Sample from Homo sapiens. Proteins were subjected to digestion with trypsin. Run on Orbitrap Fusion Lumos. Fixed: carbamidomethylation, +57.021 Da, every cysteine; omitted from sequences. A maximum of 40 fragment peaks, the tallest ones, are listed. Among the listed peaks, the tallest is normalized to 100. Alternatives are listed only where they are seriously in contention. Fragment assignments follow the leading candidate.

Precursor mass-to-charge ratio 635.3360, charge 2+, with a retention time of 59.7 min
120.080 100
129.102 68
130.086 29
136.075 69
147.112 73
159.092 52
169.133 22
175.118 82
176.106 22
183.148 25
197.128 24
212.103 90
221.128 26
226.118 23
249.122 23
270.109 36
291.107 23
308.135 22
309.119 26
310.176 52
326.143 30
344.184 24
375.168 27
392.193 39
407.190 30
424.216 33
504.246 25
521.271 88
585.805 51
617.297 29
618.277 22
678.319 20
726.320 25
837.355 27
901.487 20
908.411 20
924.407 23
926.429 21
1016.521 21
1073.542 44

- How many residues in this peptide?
  The peptide has 12 residues.

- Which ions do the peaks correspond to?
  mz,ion
129.102,y1-H2O+
130.086,y1-NH3+
147.112,y1+
169.133,a2+
197.128,b2+
270.109,int PGD
585.805,y11++
726.320,b7+
901.487,y8+
1016.521,y9+
1073.542,y10+

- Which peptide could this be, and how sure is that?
  VPGDIDEVNALK - high, 99%

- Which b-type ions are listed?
  b2 and b7.

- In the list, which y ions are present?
  y1, y8, y9, y10 and y11.

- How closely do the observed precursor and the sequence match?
  The deviation from the calculated m/z of 635.3379 is -3.0 ppm.

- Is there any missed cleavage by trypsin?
  No missed sites.